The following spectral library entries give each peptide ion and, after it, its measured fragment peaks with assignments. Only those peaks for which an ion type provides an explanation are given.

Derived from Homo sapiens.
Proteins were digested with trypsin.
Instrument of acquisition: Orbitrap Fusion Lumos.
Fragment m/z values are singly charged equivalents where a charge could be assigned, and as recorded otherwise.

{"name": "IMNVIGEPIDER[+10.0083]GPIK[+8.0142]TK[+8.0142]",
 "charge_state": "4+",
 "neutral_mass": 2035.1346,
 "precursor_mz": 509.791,
 "peakList": [[137.116,61,"y_1-H2O"],[155.127,43,"y_1"],[217.137,33,"a_2"],[238.164,20,"y_2-H2O"],[245.131,32,"b_2"],[256.174,124,"y_2"],[300.156,19,"internal IGE"],[326.171,38,"internal PID"],[327.202,22,"internal NVI"],[345.159,13,"internal MNV"],[359.174,132,"b_3"],[458.243,136,"b_4"],[571.327,21,"b_5"],[611.321,16,"b_6-NH3"],[628.351,21,"b_6"],[954.596,87,"y_8"],[1069.619,129,"y_9"],[1182.703,108,"y_10"],[1261.746,106,"y_11-H2O"],[1279.758,999,"y_11"],[1447.810,81,"y_13-H2O"],[1465.822,423,"y_13"],[1578.907,97,"y_14"]]}
Confidence in the match: 0.99

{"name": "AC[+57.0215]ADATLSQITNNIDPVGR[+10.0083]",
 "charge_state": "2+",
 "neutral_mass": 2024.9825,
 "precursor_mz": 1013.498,
 "peakList": [[242.149,89,"y_2"],[438.270,721,"y_4"],[553.299,205,"y_5"],[590.226,126,"b_6"],[995.518,413,"y_9"],[1108.599,347,"y_10"],[1236.653,221,"y_11"],[1323.688,999,"y_12"],[1436.778,262,"y_13"],[1537.806,243,"y_14"],[1608.837,121,"y_15"]]}
Confidence in the match: 0.99